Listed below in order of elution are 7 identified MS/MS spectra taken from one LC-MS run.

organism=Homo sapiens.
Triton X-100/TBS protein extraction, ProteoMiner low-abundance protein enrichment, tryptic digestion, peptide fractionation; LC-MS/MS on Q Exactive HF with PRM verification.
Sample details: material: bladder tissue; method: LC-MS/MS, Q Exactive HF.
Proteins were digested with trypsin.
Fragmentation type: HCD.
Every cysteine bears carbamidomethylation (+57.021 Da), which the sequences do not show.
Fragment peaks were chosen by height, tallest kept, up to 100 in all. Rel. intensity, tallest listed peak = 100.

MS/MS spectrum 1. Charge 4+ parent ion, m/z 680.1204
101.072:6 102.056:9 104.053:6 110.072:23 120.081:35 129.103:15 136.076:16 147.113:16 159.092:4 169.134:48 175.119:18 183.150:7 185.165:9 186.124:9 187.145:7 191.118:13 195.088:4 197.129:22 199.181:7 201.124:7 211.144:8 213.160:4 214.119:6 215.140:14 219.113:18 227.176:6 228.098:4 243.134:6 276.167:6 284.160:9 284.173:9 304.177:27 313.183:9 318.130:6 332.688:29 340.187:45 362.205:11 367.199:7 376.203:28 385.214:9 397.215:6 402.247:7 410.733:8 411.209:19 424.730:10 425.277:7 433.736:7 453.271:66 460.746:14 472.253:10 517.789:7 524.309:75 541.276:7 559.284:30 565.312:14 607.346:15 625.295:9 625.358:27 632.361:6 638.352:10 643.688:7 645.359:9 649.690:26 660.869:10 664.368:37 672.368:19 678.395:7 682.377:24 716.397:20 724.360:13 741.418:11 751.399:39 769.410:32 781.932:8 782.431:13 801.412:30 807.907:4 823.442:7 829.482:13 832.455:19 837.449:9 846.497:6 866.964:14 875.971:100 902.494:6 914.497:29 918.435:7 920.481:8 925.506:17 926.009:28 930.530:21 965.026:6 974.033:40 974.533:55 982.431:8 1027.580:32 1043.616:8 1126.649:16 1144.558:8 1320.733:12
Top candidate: [Acetyl]-IGEIATGSPVSTELGHVLIEISSTHK
Conf.: 0.90
Modified residues: acetylation on the N-terminus
Theoretical neutral mass: 2716.4283 Da
Interpreted peaks: 875.971 is y16++, 974.533 is y18++ 13C, 974.033 is y18++, 1027.580 is y9, 559.284 is y5, 801.412 is y7, 914.497 is y8, 926.009 is y17++ 13C, 649.690 is y18+++, 110.072 is immonium H, 832.455 is y15++, 672.368 is y6, 925.506 is y17++, 1126.649 is y10, 147.113 is y1, 129.103 is y1-H2O, 866.964 is y16-H2O++, 782.431 is y14++ 13C, 1320.733 is y12, 472.253 is y4, 660.869 is y12++, 102.056 is immonium E, 284.173 is y2, 284.160 is int(SPV), 781.932 is y14++, 541.276 is y5-H2O, 318.130 is int(STE), 632.361 is y11++, 965.026 is y18-H2O++

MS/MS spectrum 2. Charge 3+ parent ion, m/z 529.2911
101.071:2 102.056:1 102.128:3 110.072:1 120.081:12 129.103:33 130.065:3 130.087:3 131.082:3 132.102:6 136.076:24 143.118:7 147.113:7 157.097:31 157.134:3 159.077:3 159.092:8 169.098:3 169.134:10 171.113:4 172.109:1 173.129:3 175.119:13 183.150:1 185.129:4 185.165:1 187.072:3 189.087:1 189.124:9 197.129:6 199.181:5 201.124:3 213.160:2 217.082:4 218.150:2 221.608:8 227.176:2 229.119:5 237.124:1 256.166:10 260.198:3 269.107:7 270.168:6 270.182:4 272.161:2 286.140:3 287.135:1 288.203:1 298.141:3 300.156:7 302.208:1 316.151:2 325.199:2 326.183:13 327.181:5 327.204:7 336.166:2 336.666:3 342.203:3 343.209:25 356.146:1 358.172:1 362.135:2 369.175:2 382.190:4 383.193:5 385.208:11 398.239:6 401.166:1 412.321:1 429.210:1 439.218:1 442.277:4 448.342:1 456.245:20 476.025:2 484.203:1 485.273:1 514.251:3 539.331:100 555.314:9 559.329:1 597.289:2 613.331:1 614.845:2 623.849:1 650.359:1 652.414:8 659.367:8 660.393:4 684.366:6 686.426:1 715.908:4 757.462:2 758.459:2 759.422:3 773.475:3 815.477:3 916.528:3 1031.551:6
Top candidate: [Carbamyl]-LLDAVDTYIPVPAR
Conf.: 0.99
Modified residues: carbamylation on the N-terminus
Theoretical neutral mass: 1584.8512 Da
Interpreted peaks: 539.331 is y5, 129.103 is a1, 157.097 is b1, 343.209 is y3, 136.076 is immonium Y, 456.245 is b4, 175.119 is y1, 326.183 is y3-NH3, 385.208 is b3, 169.134 is int(PV-CO), 555.314 is b5, 652.414 is y6, 143.118 is int(AV-CO), 300.156 is int(LDA), 270.168 is y5++, 1031.551 is y9, 197.129 is int(PV), 229.119 is int(LD), 442.277 is y4, 270.182 is b2, 217.082 is int(DT), 171.113 is int(AV), 159.077 is int(DA-CO), 286.140 is int(DAV), 201.124 is int(LD-CO), 187.072 is int(DA), 815.477 is y7, 916.528 is y8, 169.098 is int(PA), 298.141 is int(VDT-H2O), 316.151 is int(VDT), 325.199 is y3-H2O, 401.166 is int(DAVD), 172.109 is y3++, 189.087 is int(DT-CO)

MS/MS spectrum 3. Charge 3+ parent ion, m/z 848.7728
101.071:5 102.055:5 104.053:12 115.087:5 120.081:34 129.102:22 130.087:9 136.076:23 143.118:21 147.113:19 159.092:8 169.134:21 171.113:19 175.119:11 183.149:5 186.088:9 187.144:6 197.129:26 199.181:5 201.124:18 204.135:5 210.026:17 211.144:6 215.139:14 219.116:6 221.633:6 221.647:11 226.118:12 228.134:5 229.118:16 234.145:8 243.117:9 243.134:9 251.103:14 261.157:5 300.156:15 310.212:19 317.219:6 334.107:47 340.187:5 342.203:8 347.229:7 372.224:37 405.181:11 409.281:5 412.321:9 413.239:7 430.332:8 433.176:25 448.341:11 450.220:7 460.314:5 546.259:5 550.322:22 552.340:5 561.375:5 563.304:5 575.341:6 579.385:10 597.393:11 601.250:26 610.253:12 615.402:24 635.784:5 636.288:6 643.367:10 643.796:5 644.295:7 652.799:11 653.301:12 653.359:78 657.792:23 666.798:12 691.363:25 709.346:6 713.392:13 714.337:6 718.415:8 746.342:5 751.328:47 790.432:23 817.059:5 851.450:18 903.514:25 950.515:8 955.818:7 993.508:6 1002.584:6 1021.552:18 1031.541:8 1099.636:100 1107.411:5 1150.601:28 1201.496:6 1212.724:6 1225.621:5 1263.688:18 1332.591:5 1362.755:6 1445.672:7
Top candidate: [Carbamyl]-AMESHKDEFTIIPVLVGALSESK
Conf.: 0.99
Modified residues: carbamylation on the N-terminus
Theoretical neutral mass: 2543.2941 Da
Interpreted peaks: 1099.636 is y11, 120.081 is immonium F, 601.250 is b10-H2O++, 691.363 is y7, 903.514 is y9, 790.432 is y8, 657.792 is b11-H2O++, 129.102 is y1-H2O, 550.322 is y11++, 147.113 is y1, 310.212 is int(IPV), 104.053 is immonium M, 666.798 is b11++, 610.253 is b10++, 130.087 is y1-NH3, 234.145 is y2, 450.220 is y4, 1445.672 is b12, 1212.724 is y12, 1201.496 is b10-H2O, 1002.584 is y10, 714.337 is b12-H2O++, 409.281 is int(PVLV), 102.055 is immonium E, 1332.591 is b11, 563.304 is y5, 228.134 is int(VGA)

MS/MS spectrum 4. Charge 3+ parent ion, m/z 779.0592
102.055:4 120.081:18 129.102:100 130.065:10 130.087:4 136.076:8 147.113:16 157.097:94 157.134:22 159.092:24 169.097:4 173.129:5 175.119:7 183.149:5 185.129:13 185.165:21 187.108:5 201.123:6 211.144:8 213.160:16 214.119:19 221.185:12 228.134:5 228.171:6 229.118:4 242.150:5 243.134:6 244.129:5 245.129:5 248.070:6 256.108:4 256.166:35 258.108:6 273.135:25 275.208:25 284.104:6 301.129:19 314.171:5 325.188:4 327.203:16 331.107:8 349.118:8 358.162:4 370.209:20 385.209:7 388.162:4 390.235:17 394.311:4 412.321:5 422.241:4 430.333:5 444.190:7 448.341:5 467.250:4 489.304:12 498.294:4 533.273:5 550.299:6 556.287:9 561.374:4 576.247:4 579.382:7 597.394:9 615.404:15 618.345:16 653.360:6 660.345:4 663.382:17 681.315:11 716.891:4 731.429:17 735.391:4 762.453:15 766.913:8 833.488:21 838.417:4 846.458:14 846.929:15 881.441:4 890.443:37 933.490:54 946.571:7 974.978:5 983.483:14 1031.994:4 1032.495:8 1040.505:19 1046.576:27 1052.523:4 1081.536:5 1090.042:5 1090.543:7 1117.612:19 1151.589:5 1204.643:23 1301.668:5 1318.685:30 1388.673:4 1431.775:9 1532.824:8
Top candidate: [Carbamyl]-LVNWSCTLNSAISDIEVDKK
Conf.: 0.99
Modified residues: carbamylation on the N-terminus
Theoretical neutral mass: 2334.1526 Da
Interpreted peaks: 129.102 is a1, 157.097 is b1, 933.490 is y8, 890.443 is y16++, 256.166 is b2, 1318.685 is y12, 1046.576 is y9, 273.135 is int(NW-CO), 275.208 is y2, 159.092 is immonium W, 1204.643 is y11, 157.134 is int(AI-CO), 370.209 is b3, 301.129 is int(NW), 1117.612 is y10, 1040.505 is y18++, 214.119 is int(VN), 390.235 is y3, 731.429 is y6, 147.113 is y1, 618.345 is y5, 846.929 is y15++, 983.483 is y17++, 846.458 is y7, 185.129 is int(AI), 489.304 is y4, 1431.775 is y13, 556.287 is b4, 349.118 is int(SCT), 331.107 is int(SCT-H2O), 766.913 is y14++, 1532.824 is y14, 1032.495 is y18-NH3++ 13C, 1090.543 is y19++ 13C, 201.123 is int(IS), 243.134 is int(IE), 248.070 is int(SC), 228.171 is a2, 550.299 is y10-H2O++, 173.129 is int(IS-CO), 244.129 is int(DK), 974.978 is y17-NH3++, 228.134 is int(LN), 1301.668 is y12-NH3, 1090.042 is y19++, 187.108 is y3-NH3++, 1081.536 is y19-NH3++, 130.087 is y1-NH3, 881.441 is y16-H2O++, 388.162 is int(NWS), 1031.994 is y18-NH3++, 102.055 is immonium E, 467.250 is y8++, 358.162 is int(DIE), 229.118 is int(DI), 838.417 is y15-NH3++

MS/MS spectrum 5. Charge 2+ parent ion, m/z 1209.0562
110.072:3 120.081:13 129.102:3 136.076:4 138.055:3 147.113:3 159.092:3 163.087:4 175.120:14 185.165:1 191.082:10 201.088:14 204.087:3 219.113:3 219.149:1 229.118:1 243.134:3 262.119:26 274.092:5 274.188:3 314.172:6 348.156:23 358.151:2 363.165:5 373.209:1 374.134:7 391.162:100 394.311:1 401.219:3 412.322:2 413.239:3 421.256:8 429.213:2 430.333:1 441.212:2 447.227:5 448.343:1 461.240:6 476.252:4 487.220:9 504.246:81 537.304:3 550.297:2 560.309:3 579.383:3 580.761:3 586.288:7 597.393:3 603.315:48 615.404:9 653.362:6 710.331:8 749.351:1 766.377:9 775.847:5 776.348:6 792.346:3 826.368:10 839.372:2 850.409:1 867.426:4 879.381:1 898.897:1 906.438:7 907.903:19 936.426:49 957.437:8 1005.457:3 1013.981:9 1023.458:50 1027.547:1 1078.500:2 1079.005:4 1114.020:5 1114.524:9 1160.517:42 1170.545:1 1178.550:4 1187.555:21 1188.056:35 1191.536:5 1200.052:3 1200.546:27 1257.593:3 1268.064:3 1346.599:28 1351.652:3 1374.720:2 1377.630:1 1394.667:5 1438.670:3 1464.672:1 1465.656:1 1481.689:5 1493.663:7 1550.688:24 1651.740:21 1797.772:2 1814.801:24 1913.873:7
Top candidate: [Carbamyl]-FAELVYTGFWHSPECEFVR
Conf.: 0.99
Modified residues: carbamylation on the N-terminus
Theoretical neutral mass: 2416.0947 Da
Interpreted peaks: 391.162 is b3, 504.246 is b4, 1023.458 is y8, 936.426 is y7, 603.315 is b5, 1160.517 is y9, 1346.599 is y10, 1200.546 is precursor-NH3++, 262.119 is b2, 1814.801 is y14, 1550.688 is y12, 1651.740 is y13, 907.903 is y14++, 201.088 is int(AE), 175.120 is y1, 120.081 is immonium F, 191.082 is b1, 826.368 is y13++, 1114.524 is y18++ 13C, 1013.981 is y16++, 766.377 is b6, 421.256 is y3, 710.331 is y5, 957.437 is y15++, 1913.873 is y15, 1493.663 is y11, 906.438 is b8-H2O, 776.348 is y12++ 13C, 314.172 is int(AEL), 1481.689 is b12, 1114.020 is y18++, 775.847 is y12++, 363.165 is a3, 1394.667 is b11, 867.426 is b7, 1079.005 is y17++ 13C, 476.252 is a4, 136.076 is immonium Y, 163.087 is a1, 413.239 is int(AELV), 1200.052 is precursor-H2O++, 274.188 is y2, 580.761 is y9++, 1257.593 is b10, 243.134 is int(EL), 159.092 is immonium W, 110.072 is immonium H, 550.297 is y4, 839.372 is y6, 1078.500 is y17++, 1797.772 is y14-NH3, 898.897 is y14-H2O++

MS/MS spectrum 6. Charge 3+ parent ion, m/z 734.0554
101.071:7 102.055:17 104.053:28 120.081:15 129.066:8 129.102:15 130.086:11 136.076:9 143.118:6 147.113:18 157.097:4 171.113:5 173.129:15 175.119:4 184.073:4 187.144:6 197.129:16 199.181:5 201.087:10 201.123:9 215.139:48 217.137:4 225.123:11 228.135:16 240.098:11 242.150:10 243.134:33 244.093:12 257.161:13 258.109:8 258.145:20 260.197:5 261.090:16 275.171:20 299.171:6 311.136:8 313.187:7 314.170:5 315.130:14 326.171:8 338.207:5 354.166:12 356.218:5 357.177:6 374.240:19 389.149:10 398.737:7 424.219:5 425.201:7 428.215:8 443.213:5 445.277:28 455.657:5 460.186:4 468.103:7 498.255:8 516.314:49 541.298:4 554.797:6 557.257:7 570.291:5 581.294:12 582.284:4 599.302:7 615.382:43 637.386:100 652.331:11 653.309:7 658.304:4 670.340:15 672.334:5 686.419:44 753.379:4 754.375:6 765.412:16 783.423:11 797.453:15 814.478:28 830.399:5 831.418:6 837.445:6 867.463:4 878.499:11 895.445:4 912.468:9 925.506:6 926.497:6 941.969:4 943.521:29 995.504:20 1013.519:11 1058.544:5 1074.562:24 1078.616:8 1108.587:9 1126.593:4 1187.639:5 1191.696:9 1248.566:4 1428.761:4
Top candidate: ELINEALETLMEQAVAAVQK
Conf.: 0.99
Modified residues: none
Theoretical neutral mass: 2199.1457 Da
Interpreted peaks: 516.314 is y5, 215.139 is a2, 686.419 is y7, 615.382 is y6, 243.134 is b2, 943.521 is y9, 445.277 is y4, 814.478 is y8, 104.053 is immonium M, 1074.562 is y10, 258.145 is y2-NH3, 995.504 is b9-H2O, 275.171 is y2, 374.240 is y3, 147.113 is y1, 102.055 is a1, 228.135 is int(IN), 765.412 is b7-H2O, 261.090 is int(ME), 670.340 is b6, 797.453 is y8-NH3, 129.102 is y1-H2O, 315.130 is int(NEA), 257.161 is y2-H2O, 581.294 is b5-H2O, 244.093 is int(NE), 225.123 is b2-H2O, 240.098 is int(EQ-H2O), 652.331 is b6-H2O, 1013.519 is b9, 783.423 is b7, 130.086 is y1-NH3, 201.087 is int(EA), 242.150 is int(AVA), 389.149 is int(MEQ), 912.468 is b8, 1108.587 is b10-H2O, 428.215 is int(INEA), 258.109 is int(EQ), 313.187 is int(AVAA), 101.071 is immonium Q, 653.309 is b6-NH3, 599.302 is b5, 926.497 is y9-NH3, 925.506 is y9-H2O, 143.118 is int(AV-CO), 299.171 is int(QAV), 357.177 is int(INE), 1187.639 is y11, 443.213 is int(EALE), 338.207 is b3-H2O, 356.218 is b3, 314.170 is int(EAL), 171.113 is int(AV), 1126.593 is b10, 460.186 is int(MEQA), 895.445 is b8-NH3

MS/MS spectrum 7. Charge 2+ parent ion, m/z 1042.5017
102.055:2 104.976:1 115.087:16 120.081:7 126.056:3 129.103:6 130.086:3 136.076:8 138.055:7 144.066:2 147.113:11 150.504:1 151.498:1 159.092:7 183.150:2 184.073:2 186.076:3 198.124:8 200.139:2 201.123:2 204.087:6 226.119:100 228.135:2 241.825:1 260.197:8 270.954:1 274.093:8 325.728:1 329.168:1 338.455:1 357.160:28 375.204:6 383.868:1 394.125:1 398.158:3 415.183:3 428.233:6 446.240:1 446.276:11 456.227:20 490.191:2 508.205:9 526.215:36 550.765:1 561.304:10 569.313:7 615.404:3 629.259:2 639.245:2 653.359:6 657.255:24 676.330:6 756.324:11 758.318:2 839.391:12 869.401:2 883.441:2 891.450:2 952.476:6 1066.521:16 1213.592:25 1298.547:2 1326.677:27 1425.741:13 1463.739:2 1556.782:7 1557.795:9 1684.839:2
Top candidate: ATEPQMVLFNLYDDWLK picked at isotope +1
Conf.: 0.85
Close rivals: another sequence or form, probability 0.15
Modified residues: none
Theoretical neutral mass: 2082.0132 Da
Interpreted peaks: 357.160 is int(PQM), 1326.677 is y10, 1213.592 is y9, 456.227 is int(PQMV), 1066.521 is y8, 1425.741 is y11, 839.391 is y6, 446.276 is y3, 147.113 is y1, 561.304 is y4, 1557.795 is y12 13C, 260.197 is y2, 136.076 is immonium Y, 569.313 is int(PQMVL), 1556.782 is y12, 159.092 is immonium W, 120.081 is immonium F, 676.330 is y5, 952.476 is y7, 375.204 is int(LFN), 129.103 is y1-H2O, 130.086 is y1-NH3, 891.450 is y14++, 1684.839 is y13, 102.055 is immonium E, 394.125 is int(YDD)